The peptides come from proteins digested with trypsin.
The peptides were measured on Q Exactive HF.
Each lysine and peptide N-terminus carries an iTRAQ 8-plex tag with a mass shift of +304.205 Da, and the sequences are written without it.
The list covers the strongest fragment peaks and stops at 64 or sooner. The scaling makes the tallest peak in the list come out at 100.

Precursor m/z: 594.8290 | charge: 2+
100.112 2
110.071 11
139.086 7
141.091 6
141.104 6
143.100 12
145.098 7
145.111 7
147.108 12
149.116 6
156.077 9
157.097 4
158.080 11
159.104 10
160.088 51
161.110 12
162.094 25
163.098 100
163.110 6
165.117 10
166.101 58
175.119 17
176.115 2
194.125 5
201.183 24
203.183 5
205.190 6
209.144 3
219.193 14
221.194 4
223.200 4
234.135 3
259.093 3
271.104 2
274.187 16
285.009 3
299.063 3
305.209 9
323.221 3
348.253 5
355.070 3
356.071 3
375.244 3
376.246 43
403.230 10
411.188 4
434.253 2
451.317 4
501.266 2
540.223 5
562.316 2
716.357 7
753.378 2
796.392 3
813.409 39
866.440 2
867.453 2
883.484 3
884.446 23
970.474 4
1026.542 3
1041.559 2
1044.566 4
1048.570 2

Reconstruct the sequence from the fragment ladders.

The precursor at m/z 594.8290, charge 2+, has a neutral mass of 1187.643 Da.

y series, C-terminal end first, starting from the mass of water plus a proton (19.018):
y1 175.119: +156.101 = R
y2 274.187: +99.068 = V
y3 403.230: +129.043 = E
y(n) 716.357: +313.127 = residues not identified by this step
y(n) 813.409: +97.052 = P
Beyond the last y ion, up to the whole peptide (MH+): 375.24 = A with the terminal +304.21

Combined: AP<313.127>EVR. These steps give only the mass of each gap.

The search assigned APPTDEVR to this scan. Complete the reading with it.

Gap 313.127 -> PTD (313.127)
Peptide mass: 1187.645 Da (calculated).

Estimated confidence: 0.98
Peak annotations:
ion	m/z
y1	175.12
y2	274.19
y3	403.23
y6	716.36
y7	813.41
b1	376.25
a1	348.25
internal PPTD	411.19